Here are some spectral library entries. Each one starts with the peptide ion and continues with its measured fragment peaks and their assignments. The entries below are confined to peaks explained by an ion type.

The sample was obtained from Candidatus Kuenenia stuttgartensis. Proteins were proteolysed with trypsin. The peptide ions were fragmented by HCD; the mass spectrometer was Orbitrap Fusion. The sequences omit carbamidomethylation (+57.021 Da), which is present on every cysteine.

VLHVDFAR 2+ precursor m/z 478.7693
[120.082, 13] (imm F)
[175.120, 37] (y1)
[185.166, 29] (a2)
[350.220, 27] (b3)
[372.695, 100] (y6^2)
[393.227, 40] (y3)
[508.254, 62] (y4)
[607.323, 85] (y5)
[744.383, 53] (y6)
P(correct): 99%

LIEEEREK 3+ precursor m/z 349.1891
[129.103, 75] (y1-H2O)
[130.087, 42] (y1-NH3)
[147.114, 31] (y1)
[199.182, 100] (a2)
[258.146, 19] (y2-H2O)
[401.193, 28] (y6-H2O^2)
[432.259, 37] (y3)
[544.239, 21] (internal EEER)
[561.302, 59] (y4)
[690.345, 72] (y5)
[819.388, 54] (y6)
P(correct): 99%

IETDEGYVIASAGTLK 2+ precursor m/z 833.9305
[215.140, 74] (a2)
[217.083, 18] (internal TD)
[243.135, 81] (b2)
[245.078, 13] (internal DE)
[302.100, 13] (internal DEG)
[328.116, 11] (internal ETD-H2O)
[344.183, 10] (b3)
[346.126, 16] (internal ETD)
[403.149, 10] (internal TDEG)
[418.268, 21] (y4)
[459.211, 13] (b4)
[475.169, 8] (internal ETDE)
[489.306, 22] (y5)
[576.338, 50] (y6)
[647.376, 89] (y7)
[760.460, 100] (y8)
[859.529, 85] (y9)
[1022.593, 33] (y10)
[1079.615, 72] (y11)
[1190.649, 8] (y12-H2O)
[1208.657, 28] (y12)
[1323.684, 21] (y13)
[1424.733, 42] (y14)
[1425.737, 46] (y14 iso1)
P(correct): 99%

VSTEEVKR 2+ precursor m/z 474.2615
[159.114, 25] (a2)
[175.120, 24] (y1)
[187.109, 19] (b2)
[372.208, 19] (y6-H2O^2)
[381.213, 31] (y6^2)
[402.284, 18] (y3)
[424.729, 49] (y7^2)
[531.328, 44] (y4)
[660.371, 51] (y5)
[761.419, 92] (y6)
[848.451, 100] (y7)
P(correct): 99%

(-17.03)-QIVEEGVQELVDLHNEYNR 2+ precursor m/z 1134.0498
[316.115, 35] (internal EEG)
[324.193, 30] (b3)
[453.236, 26] (b4)
[639.301, 55] (b6)
[695.314, 52] (y5)
[738.370, 45] (b7)
[832.373, 75] (y6)
[945.457, 74] (y7)
[995.469, 38] (b9)
[1060.485, 100] (y8)
[1159.555, 64] (y9)
[1272.638, 34] (y10)
[1401.681, 39] (y11)
[1529.741, 43] (y12)
P(correct): 99%

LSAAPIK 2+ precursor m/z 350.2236
[129.103, 13] (y1-H2O)
[130.087, 10] (y1-NH3)
[131.082, 4] (internal SA-CO)
[141.103, 3] (internal AP-CO)
[147.114, 35] (y1)
[159.077, 10] (internal SA)
[169.098, 7] (internal AP)
[173.129, 24] (a2)
[183.114, 7] (b2-H2O)
[183.150, 47] (internal PI-CO)
[201.125, 8] (b2)
[211.145, 27] (internal PI)
[230.115, 8] (internal SAA)
[240.136, 9] (internal AAP)
[242.188, 2] (y2-H2O)
[254.151, 5] (b3-H2O)
[260.198, 14] (y2)
[282.183, 3] (internal API)
[327.168, 13] (internal SAAP)
[339.241, 5] (y3-H2O)
[357.251, 100] (y3)
[410.278, 2] (y4-H2O)
[412.258, 2] (a5)
[428.289, 23] (y4)
[440.253, 2] (b5)
[499.326, 16] (y5)
[568.348, 2] (y6-H2O)
[586.359, 50] (y6)
P(correct): 99%